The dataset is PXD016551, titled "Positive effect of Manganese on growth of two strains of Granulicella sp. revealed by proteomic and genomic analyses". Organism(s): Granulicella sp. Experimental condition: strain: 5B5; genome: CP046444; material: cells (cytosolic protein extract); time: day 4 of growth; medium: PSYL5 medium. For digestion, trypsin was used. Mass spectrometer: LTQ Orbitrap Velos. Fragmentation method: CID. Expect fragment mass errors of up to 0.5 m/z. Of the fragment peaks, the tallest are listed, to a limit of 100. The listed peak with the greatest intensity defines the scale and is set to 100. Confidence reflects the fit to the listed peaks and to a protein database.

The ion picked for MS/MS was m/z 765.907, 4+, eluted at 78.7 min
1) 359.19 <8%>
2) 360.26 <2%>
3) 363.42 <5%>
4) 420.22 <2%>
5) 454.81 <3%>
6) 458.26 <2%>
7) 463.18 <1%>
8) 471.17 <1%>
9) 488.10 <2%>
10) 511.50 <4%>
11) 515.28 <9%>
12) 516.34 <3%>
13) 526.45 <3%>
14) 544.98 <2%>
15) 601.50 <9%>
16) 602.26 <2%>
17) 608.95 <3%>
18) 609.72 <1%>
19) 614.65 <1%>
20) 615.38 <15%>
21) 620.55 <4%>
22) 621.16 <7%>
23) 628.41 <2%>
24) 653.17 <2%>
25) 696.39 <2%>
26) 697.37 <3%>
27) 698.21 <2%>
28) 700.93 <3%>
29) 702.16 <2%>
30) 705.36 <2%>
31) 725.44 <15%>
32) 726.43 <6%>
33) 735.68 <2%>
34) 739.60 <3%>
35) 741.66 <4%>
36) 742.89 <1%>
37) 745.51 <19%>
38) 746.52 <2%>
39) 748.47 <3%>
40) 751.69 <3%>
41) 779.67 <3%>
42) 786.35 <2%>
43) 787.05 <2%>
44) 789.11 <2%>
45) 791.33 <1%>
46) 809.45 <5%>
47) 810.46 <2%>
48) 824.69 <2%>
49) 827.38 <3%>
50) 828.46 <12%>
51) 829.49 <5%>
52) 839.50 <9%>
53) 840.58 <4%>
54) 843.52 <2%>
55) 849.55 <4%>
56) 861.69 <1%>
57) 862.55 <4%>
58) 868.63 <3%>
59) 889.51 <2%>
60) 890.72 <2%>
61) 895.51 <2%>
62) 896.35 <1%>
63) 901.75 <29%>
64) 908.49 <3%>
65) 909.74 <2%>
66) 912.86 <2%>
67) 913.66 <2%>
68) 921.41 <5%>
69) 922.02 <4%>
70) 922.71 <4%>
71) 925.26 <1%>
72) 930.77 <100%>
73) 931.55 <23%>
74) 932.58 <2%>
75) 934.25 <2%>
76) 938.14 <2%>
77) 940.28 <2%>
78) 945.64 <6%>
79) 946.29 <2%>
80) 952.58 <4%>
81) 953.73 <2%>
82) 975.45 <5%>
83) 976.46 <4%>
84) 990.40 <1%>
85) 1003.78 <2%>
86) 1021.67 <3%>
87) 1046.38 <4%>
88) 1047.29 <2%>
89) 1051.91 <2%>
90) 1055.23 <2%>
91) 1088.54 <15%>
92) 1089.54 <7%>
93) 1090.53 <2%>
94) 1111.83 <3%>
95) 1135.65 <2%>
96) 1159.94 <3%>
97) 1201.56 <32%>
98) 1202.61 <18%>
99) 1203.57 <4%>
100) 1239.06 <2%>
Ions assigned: 930.77 (y18++), 1201.56 (b10), 745.51 (y14++), 1202.61 (b10 M+1), 725.44 (y7), 1088.54 (b9), 828.46 (b7), 839.50 (y8), 515.28 (y5), 601.50 (b10++), 359.19 (y3), 1089.54 (b9 M+1), 726.43 (y7 M+1), 829.49 (b7 M+1), 840.58 (y8 M+1), 952.58 (y9), 697.37 (b6), 516.34 (y5 M+1), 953.73 (y9 M+1), 360.26 (y3 M+1)
Putative IDs:
1) ILPEEDMPYLPDGTPVEIVLNPLGVPSR (99%)
Modifications: none; Chemical formula: C139H222N32O43S; Calculated monoisotopic mass: 3059.5889 Da; Bond coverage: 10 of 27; Neutral mass: 3059.599 Da; Residues the ladder does not order: I1-D6, P8-Y9, P11-T14, P15-V19, P22-L23, G24-V25, P26-R28